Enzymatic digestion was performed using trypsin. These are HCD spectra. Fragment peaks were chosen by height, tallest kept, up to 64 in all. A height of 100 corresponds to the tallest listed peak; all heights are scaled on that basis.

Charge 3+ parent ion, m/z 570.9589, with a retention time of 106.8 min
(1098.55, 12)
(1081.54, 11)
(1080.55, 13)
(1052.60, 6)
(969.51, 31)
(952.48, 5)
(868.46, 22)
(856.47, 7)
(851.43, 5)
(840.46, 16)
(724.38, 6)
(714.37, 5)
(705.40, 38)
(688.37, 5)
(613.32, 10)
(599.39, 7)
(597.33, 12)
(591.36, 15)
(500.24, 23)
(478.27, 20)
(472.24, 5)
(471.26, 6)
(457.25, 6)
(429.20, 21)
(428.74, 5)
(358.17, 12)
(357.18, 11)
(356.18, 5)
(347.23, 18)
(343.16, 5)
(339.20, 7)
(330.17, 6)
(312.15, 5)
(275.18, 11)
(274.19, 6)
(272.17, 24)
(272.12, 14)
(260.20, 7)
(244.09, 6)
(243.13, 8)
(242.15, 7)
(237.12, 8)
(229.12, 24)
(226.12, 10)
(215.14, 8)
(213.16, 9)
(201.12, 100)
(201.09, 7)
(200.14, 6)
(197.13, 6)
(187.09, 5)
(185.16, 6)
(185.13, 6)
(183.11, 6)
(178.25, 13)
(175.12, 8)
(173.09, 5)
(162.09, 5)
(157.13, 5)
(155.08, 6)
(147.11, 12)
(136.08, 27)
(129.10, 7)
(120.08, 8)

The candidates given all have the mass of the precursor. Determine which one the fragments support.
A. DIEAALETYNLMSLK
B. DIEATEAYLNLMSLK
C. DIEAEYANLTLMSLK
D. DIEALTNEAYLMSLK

Option: A; peptide: DIEAALETYNLMSLK. b and y ions matched: 13 for A, 9 for B, 7 for C and 7 for D.

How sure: 99%
Ions assigned:
| m/z | ion |
|---|---|
| 129.10 | y1-H2O |
| 136.08 | imm. Y |
| 147.11 | y1 |
| 157.13 | AL-CO internal |
| 173.09 | EA-CO internal |
| 185.13 | AL internal |
| 201.09 | EA internal |
| 201.12 | a2 |
| 215.14 | IE-CO internal |
| 229.12 | b2 |
| 243.13 | IE internal |
| 260.20 | y2 |
| 272.12 | EAA internal |
| 330.17 | a3 |
| 347.23 | y3 |
| 429.20 | b4 |
| 472.24 | a5 |
| 478.27 | y4 |
| 500.24 | b5 |
| 591.36 | y5 |
| 613.32 | b6 |
| 688.37 | y6-NH3 |
| 705.40 | y6 |
| 851.43 | y7-NH3 |
| 868.46 | y7 |
| 952.48 | y8-NH3 |
| 969.51 | y8 |
| 1080.55 | y9-H2O |
| 1098.55 | y9 |